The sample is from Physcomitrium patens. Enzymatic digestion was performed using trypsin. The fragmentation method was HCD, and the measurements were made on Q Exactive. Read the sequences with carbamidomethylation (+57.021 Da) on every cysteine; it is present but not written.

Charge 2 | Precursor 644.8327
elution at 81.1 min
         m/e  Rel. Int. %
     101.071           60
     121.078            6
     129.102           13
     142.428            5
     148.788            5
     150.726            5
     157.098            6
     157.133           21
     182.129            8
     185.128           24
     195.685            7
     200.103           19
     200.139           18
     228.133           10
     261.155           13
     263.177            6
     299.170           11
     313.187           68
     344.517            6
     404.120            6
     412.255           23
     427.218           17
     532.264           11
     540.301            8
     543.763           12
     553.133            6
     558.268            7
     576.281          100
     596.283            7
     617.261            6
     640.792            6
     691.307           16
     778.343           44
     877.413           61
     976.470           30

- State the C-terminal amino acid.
  Lysine (K).

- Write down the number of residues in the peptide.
  Its length is 12 residues.

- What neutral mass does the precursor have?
  M = (m/z − 1.00728) × 2 = 1287.651 Da.

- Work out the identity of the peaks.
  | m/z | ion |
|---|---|
| 101.071 | imm Q |
| 129.102 | y1-H2O |
| 157.133 | a2 |
| 185.128 | b2 |
| 200.103 | internal AQ |
| 200.139 | internal QV-CO |
| 228.133 | internal QV |
| 261.155 | y2 |
| 299.170 | internal AQV |
| 313.187 | b3 |
| 412.255 | b4 |
| 543.763 | y10-H2O++ |
| 558.268 | y5-H2O |
| 576.281 | y5 |
| 691.307 | y6 |
| 778.343 | y7 |
| 877.413 | y8 |
| 976.470 | y9 |

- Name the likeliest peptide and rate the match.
  LAQVVSDPSMNK - confident, 99%

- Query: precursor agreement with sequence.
  That is an error of +1.2 ppm, since the calculated m/z is 644.8319.

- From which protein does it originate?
  NADPH-protochlorophyllide oxidoreductase (PpPOR2, Q75WT5), residues 349 to 360.

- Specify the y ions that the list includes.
  y2, y5, y6, y7, y8 and y9.

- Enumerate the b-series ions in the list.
  b2, b3 and b4.